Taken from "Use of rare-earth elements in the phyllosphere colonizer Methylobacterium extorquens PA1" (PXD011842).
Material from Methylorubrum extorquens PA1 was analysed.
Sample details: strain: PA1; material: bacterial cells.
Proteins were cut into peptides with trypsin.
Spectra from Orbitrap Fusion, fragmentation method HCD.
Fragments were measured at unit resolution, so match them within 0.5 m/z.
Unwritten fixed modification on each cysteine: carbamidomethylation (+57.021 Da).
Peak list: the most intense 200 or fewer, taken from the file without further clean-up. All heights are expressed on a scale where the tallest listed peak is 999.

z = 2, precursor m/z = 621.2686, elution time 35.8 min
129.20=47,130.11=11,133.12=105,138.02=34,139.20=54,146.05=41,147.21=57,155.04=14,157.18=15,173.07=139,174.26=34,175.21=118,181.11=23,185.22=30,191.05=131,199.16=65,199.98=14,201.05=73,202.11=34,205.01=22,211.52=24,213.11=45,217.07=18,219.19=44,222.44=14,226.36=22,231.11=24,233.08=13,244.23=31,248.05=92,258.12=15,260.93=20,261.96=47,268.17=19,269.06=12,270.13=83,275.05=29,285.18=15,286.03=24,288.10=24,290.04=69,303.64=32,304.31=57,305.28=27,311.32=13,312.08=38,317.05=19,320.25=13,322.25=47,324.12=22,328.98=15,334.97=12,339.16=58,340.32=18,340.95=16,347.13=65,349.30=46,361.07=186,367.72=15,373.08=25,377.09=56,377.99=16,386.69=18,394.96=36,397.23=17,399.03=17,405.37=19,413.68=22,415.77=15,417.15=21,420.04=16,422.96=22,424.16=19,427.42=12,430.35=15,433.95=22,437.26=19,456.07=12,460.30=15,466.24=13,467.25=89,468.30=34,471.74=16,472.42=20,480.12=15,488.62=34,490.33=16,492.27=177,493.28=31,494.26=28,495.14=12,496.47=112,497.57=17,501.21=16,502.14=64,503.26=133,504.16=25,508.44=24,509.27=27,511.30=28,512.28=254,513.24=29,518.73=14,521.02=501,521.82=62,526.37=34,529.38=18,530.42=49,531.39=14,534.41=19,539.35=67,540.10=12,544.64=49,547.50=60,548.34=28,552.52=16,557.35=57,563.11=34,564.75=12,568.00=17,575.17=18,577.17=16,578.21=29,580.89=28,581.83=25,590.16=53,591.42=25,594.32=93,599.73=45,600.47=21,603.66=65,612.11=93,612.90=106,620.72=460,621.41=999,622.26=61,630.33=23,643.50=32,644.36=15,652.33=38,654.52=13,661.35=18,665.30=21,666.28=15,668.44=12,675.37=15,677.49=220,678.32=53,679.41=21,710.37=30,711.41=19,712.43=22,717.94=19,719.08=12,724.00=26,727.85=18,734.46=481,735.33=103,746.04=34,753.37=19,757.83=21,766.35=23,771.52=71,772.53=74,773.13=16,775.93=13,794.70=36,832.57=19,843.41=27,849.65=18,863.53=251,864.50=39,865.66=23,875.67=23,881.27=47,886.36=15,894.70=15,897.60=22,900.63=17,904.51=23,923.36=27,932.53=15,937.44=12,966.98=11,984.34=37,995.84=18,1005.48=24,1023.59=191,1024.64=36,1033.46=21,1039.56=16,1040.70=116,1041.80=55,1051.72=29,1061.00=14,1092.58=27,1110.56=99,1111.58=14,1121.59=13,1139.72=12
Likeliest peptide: MSCEGPLYER - 99%
PTMs: only the fixed ones; Molecular formula: C51H80N14O18S2; Calculated mass: 1240.5216 Da; Precursor mass error: +0.8 ppm; Matched intensity: 22%; Cleavages seen: 8 of 9; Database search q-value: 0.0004; Measured neutral mass: 1240.523 Da; Residues whose order the peaks leave open: P6-L7
Peak identities: 175.21 y1, 304.31 y2, 467.25 y3, 677.49 y5, 734.46 y6, 863.53 y7, 1023.59 y8, 512.28 y8++, 1110.56 y9, 219.19 b2, 1005.48 y8-H2O, 1092.58 y9-H2O, 201.05 b2-H2O, 468.30 y3 M+1, 678.32 y5 M+1, 735.33 y6 M+1, 864.50 y7 M+1, 1024.64 y8 M+1, 1111.58 y9 M+1